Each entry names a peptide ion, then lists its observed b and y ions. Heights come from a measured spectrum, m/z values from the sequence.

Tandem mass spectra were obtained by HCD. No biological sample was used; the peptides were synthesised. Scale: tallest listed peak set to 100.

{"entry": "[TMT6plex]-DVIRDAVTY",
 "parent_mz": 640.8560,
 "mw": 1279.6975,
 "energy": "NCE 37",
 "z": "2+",
 "mz_values": [182.081,283.129,345.197,357.229,414.742,444.266,450.261,499.795,550.319,557.350,724.362,828.478,837.446,899.515,936.515],
 "intensity_values": [36.5,41.2,52.9,17.7,100.0,44.7,38.8,31.8,22.4,51.8,10.6,8.2,12.9,16.5,75.3],
 "label": ["y_1","y_2","b_1","b_4²⁺","b_5²⁺","b_2","b_6²⁺","b_7²⁺","b_8²⁺","b_3","y_6","b_5","y_7","b_6","y_8"]}

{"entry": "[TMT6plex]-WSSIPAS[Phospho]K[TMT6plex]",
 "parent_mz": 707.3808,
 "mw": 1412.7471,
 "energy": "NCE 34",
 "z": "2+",
 "mz_values": [376.276,416.250,503.282,590.314,703.398,711.364,800.450,871.488],
 "intensity_values": [54.0,45.0,32.0,90.0,100.0,6.0,3.0,4.0],
 "label": ["y_1","b_1","b_2","b_3","b_4","y_4","b_5","b_6"]}

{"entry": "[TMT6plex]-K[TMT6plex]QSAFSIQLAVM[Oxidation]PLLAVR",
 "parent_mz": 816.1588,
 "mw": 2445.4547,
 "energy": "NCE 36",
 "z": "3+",
 "mz_values": [175.119,274.187,294.218,334.726,345.224,358.247,401.763,408.244,437.282,458.309,510.816,554.332,571.393,587.428,610.874,668.445,674.903,715.487,731.445,766.964,802.519,815.481,816.498,873.556,890.016,914.549,985.586,1020.624,1098.670,1107.656,1220.740,1226.729,1339.813,1348.799,1426.845,1461.883,1532.920],
 "intensity_values": [10.0,2.0,1.0,2.0,4.0,3.0,8.0,1.0,16.0,3.0,25.0,66.0,2.0,3.0,34.0,34.0,100.0,2.0,40.0,34.0,5.0,29.0,66.0,6.0,3.0,7.0,11.0,6.0,7.0,11.0,8.0,5.0,1.0,5.0,1.0,1.0,2.0],
 "label": ["y_1","y_2","b_1²⁺","y_6²⁺","y_3","b_2²⁺","b_3²⁺","y_7²⁺","b_4²⁺","y_4","b_5²⁺","b_6²⁺","y_5","b_1","b_7²⁺","y_6","b_8²⁺","b_2","b_9²⁺","b_10²⁺","b_3","y_7","b_11²⁺","b_4","b_12²⁺","y_8","y_9","b_5","y_10","b_6","b_7","y_11","y_12","b_8","y_13","b_9","b_10"]}